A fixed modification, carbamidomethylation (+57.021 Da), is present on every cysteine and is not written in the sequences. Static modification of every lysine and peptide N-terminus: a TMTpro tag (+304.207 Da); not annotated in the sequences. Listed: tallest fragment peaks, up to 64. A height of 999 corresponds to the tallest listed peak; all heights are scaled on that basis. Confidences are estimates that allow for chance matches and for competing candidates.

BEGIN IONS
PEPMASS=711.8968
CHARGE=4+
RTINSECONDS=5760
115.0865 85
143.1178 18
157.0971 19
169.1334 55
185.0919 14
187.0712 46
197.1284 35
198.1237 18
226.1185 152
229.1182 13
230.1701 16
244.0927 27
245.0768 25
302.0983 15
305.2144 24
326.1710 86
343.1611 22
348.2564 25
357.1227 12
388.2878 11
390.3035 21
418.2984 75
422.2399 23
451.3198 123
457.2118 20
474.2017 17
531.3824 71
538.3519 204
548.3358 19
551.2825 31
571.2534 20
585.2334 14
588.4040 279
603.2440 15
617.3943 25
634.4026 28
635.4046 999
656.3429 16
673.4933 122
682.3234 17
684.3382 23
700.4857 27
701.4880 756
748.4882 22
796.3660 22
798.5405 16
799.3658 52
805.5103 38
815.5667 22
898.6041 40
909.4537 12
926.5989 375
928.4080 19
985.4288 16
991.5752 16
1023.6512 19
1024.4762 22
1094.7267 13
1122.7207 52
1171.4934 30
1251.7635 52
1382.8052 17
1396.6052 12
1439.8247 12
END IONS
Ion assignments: {"y1": 451.3198, "y2": 538.3519, "y3": 635.4046, "y4": 748.4882, "y5": 805.5103, "y7": 991.5752, "b1": 418.2984, "b2": 531.3824, "b3": 588.4040, "b4": 701.4880, "b5": 798.5405, "b6": 926.5989, "b7": 1023.6512, "b8": 1122.7207, "b9": 1251.7635, "b10": 1382.8052, "b11": 1439.8247, "y3-H2O": 617.3943, "a1": 390.3035, "a4": 673.4933, "a6": 898.6041, "a8": 1094.7267, "int(PS-CO)": 157.0971, "int(PV-CO)": 169.1334, "int(PS)": 185.0919, "int(EG)": 187.0712, "int(PV)": 197.1284, "int(PQ-CO)": 198.1237, "int(PQ)": 226.1185, "int(VE)": 229.1182, "int(GEG)": 244.0927, "int(DE)": 245.0768, "int(DEG)": 302.0983, "int(PVE)": 326.1710, "int(GGLD)": 343.1611, "int(PQPV)": 422.2399, "int(PVEM)": 457.2118, "int(PQPVE)": 551.2825, "int(PVEMGG)": 571.2534, "int(PQPVEM)": 682.3234, "intact tag": 305.2144}
Best candidate: LLGLPQPVEMGGLDEGEGLPSK
Estimated confidence: near certain
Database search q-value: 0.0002
Species: Rattus norvegicus
Measured neutral mass: 2843.558 Da
Order taken from the database: G12-E15, G16-E17

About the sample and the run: Sample from Rattus norvegicus. Conditions of this sample: material: hippocampus; time: aged (70 weeks old at start); tmt mix: ethanol gavage and water gavage rats; fraction: 6. The enzyme used for digestion was trypsin. MS used: Q Exactive HF.